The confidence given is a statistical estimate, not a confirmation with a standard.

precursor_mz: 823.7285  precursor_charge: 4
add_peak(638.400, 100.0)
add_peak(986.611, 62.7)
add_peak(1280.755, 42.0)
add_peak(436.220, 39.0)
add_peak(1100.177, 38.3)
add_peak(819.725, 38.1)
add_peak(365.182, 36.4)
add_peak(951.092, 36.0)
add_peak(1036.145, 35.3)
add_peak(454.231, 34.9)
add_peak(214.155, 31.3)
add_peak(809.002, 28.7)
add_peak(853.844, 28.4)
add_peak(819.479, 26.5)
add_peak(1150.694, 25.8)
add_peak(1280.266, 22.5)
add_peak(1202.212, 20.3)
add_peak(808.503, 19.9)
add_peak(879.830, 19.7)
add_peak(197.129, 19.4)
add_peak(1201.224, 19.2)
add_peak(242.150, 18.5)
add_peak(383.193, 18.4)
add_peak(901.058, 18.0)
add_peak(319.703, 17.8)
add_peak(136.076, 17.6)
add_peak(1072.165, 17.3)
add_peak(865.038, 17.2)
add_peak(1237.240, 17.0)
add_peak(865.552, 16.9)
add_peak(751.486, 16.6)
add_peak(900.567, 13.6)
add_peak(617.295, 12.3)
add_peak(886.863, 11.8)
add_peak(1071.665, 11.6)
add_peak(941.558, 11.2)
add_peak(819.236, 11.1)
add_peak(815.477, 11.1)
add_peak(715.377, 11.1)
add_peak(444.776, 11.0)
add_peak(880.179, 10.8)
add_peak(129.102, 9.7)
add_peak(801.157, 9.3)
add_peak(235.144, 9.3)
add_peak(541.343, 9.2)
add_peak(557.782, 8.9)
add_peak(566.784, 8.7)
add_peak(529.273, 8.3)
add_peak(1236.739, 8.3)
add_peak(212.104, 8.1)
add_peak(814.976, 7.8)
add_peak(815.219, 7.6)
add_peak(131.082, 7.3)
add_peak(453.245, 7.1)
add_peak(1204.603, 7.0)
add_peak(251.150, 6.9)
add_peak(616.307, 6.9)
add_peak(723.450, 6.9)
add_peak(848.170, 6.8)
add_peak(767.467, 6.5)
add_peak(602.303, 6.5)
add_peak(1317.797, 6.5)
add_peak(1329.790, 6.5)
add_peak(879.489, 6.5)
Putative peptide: QLGTAYVSATTGAVATALGLKSLTKHLPPLVGR
Estimated probability: 0.99
Elemental formula: C148H251N41O43; Calculated mass: 3290.8714 Da; Error: +4.1 ppm; Explained intensity: 71%; Cleavages seen: 20 of 32; Precursor neutral mass: 3290.885 Da
Marked peaks: 541.343: y5; 638.400: y6; 319.703: y6^2; 751.486: y7; 444.776: y8^2; 1317.797: y12; 723.450: y13^2; 808.503: y15^2; 865.038: y16^2; 900.567: y17^2; 951.092: y18^2; 986.611: y19^2; 1036.145: y20^2; 1071.665: y21^2; 1100.177: y22^2; 1150.694: y23^2; 767.467: y23^3; 1201.224: y24^2; 801.157: y24^3; 1236.739: y25^2; 1280.266: y26^2; 853.844: y26^3; 1329.790: y27^2; 886.863: y27^3; 242.150: b2; 383.193: b4-NH3; 453.245: b5-H2O; 454.231: b5-NH3; 616.307: b6-H2O; 617.295: b6-NH3; 715.377: b7-H2O; 1204.603: b13-NH3; 214.155: a2; 819.479: prec-NH3^4; 251.150: internal HL; 136.076: imm Y; 809.002: y15^2 isotope; 819.725: prec-NH3^4 isotope; 1072.165: y21^2 isotope; 1237.240: y25^2 isotope

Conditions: Taxonomy: Homo sapiens. The peptides come from proteins digested with trypsin. The data were collected using HCD fragmentation.